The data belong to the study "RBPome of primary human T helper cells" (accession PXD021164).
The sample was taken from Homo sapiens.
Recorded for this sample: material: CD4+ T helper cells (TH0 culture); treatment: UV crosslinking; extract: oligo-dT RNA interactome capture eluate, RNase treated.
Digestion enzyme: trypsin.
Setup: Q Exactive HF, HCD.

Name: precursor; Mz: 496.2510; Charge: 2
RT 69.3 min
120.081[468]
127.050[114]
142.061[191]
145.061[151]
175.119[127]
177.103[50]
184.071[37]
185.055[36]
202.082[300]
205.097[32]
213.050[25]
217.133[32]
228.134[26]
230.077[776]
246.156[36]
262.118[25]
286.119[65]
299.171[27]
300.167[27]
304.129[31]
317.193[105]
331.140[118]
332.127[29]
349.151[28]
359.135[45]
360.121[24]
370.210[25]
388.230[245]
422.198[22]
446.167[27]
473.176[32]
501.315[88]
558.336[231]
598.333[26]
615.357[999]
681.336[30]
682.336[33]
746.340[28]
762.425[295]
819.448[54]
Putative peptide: D(cam)GFGGLAAAR (low); (cam)-DGFGGLAAAR (low)
Measured neutral mass: 990.487 Da
Fragment annotation for the leading candidate:
* 120.081 = Imm-F
* 145.061 = a1
* 175.119 = y1
* 177.103 = int(GF-CO)
* 202.082 = a2
* 205.097 = int(GF)
* 228.134 = int(GGL)
* 230.077 = b2
* 246.156 = y2
* 262.118 = int(GFG)
* 299.171 = int(GGLA)
* 300.167 = y3-NH3
* 317.193 = y3
* 349.151 = a3
* 359.135 = b3-H2O
* 388.230 = y4
* 473.176 = b5-H2O
* 501.315 = y5
* 558.336 = y6
* 598.333 = y7-NH3
* 615.357 = y7
* 746.340 = b8
* 762.425 = y8
* 819.448 = y9